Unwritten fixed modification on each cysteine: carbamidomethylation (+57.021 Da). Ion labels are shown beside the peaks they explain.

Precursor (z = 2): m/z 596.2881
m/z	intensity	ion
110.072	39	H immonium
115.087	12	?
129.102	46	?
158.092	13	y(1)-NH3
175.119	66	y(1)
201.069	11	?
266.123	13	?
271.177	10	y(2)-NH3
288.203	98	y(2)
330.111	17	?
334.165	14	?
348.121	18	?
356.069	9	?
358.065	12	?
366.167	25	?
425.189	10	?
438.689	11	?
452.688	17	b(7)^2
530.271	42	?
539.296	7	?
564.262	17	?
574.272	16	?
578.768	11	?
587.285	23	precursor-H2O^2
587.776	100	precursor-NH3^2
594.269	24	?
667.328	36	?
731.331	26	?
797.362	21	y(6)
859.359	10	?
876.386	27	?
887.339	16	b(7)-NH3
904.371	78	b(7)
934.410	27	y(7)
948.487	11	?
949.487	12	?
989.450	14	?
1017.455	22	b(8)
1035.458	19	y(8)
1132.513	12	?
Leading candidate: RTHYCGELR
P(correct): 0.99
Modified residues: only the fixed ones
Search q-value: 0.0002
Source protein: Aspartate--tRNA ligase (aspS, Q183H4)
Position in protein: 9-17
Species: Clostridioides difficile
Precursor neutral mass: 1190.562 Da

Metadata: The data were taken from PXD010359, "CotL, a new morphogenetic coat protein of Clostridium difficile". Organism: Clostridioides difficile 630. The sample: strain: 630; material: spores; extract: total spore proteins, urea 8 M. The digest was prepared with trypsin. Acquired on Q Exactive HF with HCD.